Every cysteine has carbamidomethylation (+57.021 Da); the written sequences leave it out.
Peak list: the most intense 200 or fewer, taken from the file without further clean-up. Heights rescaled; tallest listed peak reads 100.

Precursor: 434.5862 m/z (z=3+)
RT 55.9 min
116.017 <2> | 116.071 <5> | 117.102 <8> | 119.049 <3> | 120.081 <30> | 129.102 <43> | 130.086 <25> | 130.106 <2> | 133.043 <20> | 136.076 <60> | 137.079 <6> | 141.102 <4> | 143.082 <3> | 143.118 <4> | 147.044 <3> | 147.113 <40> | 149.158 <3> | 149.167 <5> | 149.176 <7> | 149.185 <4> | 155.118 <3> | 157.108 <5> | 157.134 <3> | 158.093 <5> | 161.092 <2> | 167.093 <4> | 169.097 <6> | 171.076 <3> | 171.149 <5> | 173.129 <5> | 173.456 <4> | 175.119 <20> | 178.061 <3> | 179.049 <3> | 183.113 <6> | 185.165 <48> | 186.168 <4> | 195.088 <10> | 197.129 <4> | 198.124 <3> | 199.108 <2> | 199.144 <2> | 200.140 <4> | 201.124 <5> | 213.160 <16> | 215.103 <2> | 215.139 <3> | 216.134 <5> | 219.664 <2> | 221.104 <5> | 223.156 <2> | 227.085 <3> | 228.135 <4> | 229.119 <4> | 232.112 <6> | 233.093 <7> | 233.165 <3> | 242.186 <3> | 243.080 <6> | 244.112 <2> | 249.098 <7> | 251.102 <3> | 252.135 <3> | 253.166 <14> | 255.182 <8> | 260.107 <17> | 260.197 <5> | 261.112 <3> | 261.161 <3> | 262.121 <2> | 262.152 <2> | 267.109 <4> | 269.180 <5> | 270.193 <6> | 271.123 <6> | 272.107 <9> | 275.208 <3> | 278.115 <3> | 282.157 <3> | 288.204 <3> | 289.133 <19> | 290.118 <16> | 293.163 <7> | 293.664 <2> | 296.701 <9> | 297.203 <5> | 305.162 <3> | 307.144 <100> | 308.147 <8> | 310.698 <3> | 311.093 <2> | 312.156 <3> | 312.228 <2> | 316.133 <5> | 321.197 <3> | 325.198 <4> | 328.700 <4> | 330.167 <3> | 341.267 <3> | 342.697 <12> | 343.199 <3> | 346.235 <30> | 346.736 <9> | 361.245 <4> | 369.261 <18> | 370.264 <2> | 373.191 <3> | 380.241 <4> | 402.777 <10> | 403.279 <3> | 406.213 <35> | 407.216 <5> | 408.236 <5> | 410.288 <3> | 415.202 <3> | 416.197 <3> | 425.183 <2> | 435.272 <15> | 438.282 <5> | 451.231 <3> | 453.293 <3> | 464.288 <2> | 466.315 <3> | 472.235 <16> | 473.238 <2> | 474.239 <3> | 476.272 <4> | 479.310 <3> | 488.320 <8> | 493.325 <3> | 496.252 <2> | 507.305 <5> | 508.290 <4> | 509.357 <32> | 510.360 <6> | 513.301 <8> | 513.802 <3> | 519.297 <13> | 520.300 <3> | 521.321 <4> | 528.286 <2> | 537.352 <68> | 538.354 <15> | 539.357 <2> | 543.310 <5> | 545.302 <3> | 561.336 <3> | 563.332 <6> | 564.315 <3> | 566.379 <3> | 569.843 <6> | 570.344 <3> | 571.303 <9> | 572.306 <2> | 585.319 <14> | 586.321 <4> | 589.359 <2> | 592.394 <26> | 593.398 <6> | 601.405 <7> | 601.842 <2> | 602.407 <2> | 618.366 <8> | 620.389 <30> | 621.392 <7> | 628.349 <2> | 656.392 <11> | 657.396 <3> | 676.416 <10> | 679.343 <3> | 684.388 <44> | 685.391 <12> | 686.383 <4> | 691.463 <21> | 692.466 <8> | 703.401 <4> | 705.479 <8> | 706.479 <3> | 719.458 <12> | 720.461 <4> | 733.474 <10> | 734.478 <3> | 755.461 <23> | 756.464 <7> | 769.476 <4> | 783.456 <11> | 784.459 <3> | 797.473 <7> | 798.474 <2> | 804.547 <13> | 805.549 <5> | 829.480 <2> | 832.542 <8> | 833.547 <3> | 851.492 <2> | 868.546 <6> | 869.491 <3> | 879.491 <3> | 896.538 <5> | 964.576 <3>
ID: VIRPAM[Oxidation]VIVCK (confidence 0.99)
PTMs: oxidation on M6
Theoretical neutral mass: 1300.7359 Da
Mass error: +0.6 ppm
Backbone bonds with an ion: 10 of 10
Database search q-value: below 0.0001
Taxon: Fusobacterium nucleatum
Order not fixed by the main ion series: none
Peak labels:
ion	m/z
y1-H2O	129.10
y1-NH3	130.09
y1-H2O isotope	130.11
immonium C(cam)	133.04
y1	147.11
a2	185.17
a2 isotope	186.17
b2	213.16
b5^2	269.18
y2-H2O	289.13
y2-NH3	290.12
y2	307.14
y2 isotope	308.15
internal-VIV	312.23
internal-PAM[Oxidation]	316.13
internal-RPA	325.20
a3	341.27
b6^2	342.70
b6^2 isotope	343.20
b3	369.26
b3 isotope	370.26
internal-IVC	373.19
y3	406.21
y3 isotope	407.22
internal-PAM[Oxidation]V	415.20
internal-IRPA	438.28
b4	466.32
internal-RPAM[Oxidation]	472.24
internal-RPAM[Oxidation] isotope	473.24
a5	509.36
a5 isotope	510.36
y9-CH4SO^2	513.30
y9-CH4SO^2 isotope	513.80
y4	519.30
y4 isotope	520.30
internal-PAM[Oxidation]VI	528.29
b5	537.35
b5 isotope	538.35
b5 2nd isotope	539.36
y9^2	545.30
y10-CH4SO^2	569.84
y10-CH4SO^2 isotope	570.34
y10^2	601.84
y5	618.37
b6-CH4SO	620.39
b6-CH4SO isotope	621.39
a6	656.39
a6 isotope	657.40
b6	684.39
b6 isotope	685.39
b7-CH4SO	719.46
b7-CH4SO isotope	720.46
a7	755.46
a7 isotope	756.46
b7	783.46
b7 isotope	784.46
b8-CH4SO	832.54
b8-CH4SO isotope	833.55
a8	868.55
y8-CH4SO	869.49
b8	896.54

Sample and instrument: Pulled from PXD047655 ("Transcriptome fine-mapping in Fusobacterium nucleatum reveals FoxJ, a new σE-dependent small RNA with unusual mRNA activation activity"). Taxon: Fusobacterium nucleatum subsp. nucleatum ATCC 23726. Sample details: strain: ATCC 23726; material: cells; genome: NZ_CP028109.1. Protein cleavage by trypsin. Which instrument and fragmentation? Orbitrap Fusion and HCD.